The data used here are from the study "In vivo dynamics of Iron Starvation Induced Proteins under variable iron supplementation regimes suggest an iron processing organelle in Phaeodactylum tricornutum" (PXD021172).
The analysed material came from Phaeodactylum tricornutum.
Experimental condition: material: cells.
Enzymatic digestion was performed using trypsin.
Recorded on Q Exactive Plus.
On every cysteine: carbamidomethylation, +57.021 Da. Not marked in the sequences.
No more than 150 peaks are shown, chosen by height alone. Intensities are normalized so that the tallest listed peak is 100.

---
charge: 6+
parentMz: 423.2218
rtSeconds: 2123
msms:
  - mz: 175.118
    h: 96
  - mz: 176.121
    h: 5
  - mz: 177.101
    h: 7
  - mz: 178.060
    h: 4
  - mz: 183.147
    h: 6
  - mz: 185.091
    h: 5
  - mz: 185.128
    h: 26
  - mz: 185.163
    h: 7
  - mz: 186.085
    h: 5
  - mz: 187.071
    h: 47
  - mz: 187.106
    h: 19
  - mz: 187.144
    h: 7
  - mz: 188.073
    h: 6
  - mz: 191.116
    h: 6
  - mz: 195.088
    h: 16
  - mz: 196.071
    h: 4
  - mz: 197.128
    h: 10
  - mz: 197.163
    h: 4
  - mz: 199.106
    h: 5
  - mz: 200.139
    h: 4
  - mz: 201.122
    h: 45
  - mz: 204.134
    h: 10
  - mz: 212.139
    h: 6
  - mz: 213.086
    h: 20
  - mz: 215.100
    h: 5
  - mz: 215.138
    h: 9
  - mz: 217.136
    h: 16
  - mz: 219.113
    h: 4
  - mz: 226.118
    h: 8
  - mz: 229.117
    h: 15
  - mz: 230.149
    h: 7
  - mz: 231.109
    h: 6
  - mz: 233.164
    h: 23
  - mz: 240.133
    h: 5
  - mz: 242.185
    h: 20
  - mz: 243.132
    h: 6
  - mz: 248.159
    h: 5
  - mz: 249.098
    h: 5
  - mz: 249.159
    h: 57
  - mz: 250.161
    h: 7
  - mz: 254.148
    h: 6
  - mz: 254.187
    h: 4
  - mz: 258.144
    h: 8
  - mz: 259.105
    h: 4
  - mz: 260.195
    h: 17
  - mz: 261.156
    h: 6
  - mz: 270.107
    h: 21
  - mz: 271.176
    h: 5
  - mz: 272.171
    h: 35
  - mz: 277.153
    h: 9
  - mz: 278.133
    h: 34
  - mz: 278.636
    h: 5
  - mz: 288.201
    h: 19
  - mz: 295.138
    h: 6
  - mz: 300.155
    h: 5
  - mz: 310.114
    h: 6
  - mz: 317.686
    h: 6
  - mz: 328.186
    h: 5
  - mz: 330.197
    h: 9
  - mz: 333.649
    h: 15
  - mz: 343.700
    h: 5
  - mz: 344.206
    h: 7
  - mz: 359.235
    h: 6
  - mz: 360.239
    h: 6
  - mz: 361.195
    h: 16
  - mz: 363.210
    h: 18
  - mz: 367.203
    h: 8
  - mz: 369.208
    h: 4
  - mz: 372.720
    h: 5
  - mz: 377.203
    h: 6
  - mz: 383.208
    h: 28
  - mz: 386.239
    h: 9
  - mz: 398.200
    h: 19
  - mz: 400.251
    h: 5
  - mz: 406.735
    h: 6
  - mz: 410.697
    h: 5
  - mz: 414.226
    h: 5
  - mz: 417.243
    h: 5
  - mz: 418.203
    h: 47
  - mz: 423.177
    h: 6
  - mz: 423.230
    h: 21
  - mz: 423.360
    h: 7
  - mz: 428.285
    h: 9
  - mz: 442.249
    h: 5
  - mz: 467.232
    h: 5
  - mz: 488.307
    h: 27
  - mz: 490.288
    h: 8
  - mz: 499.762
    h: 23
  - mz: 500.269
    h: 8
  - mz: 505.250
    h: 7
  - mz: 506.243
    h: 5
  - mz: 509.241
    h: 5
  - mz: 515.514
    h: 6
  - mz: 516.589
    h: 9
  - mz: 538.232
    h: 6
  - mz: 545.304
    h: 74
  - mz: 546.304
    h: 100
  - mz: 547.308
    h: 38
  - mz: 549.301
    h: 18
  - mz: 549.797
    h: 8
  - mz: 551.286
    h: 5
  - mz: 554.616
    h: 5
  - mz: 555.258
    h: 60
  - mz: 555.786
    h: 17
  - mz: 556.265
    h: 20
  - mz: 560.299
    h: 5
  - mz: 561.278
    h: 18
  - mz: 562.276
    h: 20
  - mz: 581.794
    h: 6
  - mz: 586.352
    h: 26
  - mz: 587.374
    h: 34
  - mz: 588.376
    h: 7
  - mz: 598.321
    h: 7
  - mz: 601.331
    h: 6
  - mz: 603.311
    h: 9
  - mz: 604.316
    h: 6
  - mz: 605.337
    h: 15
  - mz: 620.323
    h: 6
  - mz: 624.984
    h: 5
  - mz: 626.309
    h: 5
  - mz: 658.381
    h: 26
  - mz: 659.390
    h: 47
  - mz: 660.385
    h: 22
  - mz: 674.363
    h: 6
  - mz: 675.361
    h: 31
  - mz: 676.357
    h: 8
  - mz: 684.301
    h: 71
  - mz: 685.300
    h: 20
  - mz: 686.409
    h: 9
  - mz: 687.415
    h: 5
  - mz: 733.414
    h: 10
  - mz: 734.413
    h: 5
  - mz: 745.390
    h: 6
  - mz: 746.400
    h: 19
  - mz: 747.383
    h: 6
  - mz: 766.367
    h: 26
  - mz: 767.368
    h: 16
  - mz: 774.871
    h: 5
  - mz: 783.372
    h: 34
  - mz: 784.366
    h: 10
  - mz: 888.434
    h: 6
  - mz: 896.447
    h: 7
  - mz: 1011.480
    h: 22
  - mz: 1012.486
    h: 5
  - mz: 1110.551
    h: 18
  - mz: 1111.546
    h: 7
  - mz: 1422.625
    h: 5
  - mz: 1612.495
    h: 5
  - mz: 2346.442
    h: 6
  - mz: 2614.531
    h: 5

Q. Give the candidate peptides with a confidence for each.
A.
1) YLSLKGPDLDGHKVDIVEHNER: near certain

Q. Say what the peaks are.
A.
mz,ion
175.118,y1
418.203,y3
555.258,y4
278.133,y4 2+
684.301,y5
783.372,y6
896.447,y7
1011.480,y8
506.243,y8 2+
1110.551,y9
516.589,y13 3+
888.434,y15 2+
277.153,b2
538.232,y4-NH3
333.649,y5-H2O 2+
249.159,a2
270.107,internal GPD
310.114,internal DGH
328.186,internal VDI
386.239,internal SLKG
398.200,internal KGPD
176.121,y1 isotope
250.161,a2 isotope
278.636,y4 2+ isotope
556.265,y4 isotope
685.300,y5 isotope
1012.486,y8 isotope
1111.546,y9 isotope

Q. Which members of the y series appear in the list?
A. y1, y3, y4, y5, y6, y7, y8, y9, y13 and y15.

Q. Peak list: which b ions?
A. b2.